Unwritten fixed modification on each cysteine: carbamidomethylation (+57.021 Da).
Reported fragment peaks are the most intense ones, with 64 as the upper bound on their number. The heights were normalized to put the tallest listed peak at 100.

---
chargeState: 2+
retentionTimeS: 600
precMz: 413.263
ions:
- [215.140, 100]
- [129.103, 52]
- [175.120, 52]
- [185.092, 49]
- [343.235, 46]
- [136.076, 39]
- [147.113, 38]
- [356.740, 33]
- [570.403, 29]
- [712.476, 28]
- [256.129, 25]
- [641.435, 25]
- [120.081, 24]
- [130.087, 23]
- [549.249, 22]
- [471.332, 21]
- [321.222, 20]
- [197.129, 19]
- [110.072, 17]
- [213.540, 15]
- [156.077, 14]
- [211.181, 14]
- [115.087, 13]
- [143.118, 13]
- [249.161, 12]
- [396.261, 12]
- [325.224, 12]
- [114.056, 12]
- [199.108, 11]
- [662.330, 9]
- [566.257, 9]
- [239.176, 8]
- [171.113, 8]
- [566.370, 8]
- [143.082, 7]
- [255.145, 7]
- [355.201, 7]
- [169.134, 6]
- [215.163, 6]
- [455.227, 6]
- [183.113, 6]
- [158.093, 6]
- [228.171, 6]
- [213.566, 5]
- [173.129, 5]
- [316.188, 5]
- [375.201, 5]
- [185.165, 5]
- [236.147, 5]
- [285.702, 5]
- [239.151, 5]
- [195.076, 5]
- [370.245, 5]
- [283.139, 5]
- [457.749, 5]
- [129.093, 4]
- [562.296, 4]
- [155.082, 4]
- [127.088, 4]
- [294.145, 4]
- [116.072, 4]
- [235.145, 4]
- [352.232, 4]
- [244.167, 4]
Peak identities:
* 114.056 = b1
* 129.103 = y1-H2O
* 130.087 = y1-NH3
* 147.113 = y1
* 185.092 = b2
* 228.171 = y2-H2O
* 256.129 = b3
* 285.702 = y5^2+
* 321.222 = y6^2+
* 325.224 = y3-H2O
* 343.235 = y3
* 355.201 = b4
* 356.740 = y7^2+
* 370.245 = AAVK internal
* 396.261 = AVKP internal
* 471.332 = y4
* 570.403 = y5
* 641.435 = y6
* 712.476 = y7
Top hit: [Acetyl]-AAAVKPVK - firm
Molecular formula: C38H68N10O10
Cleavages seen: 6 of 7
Protein match: Alpha-1-syntrophin (snta1, A0AC58JWS6)
Precursor neutral mass: 824.511 Da
Order taken from the database: P6-V7

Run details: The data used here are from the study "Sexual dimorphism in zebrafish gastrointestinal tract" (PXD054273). Sample organism: Danio rerio. Experimental condition: material: gastrointestinal tract. Protease used: trypsin. MS/MS on Q Exactive HF, fragmentation by HCD.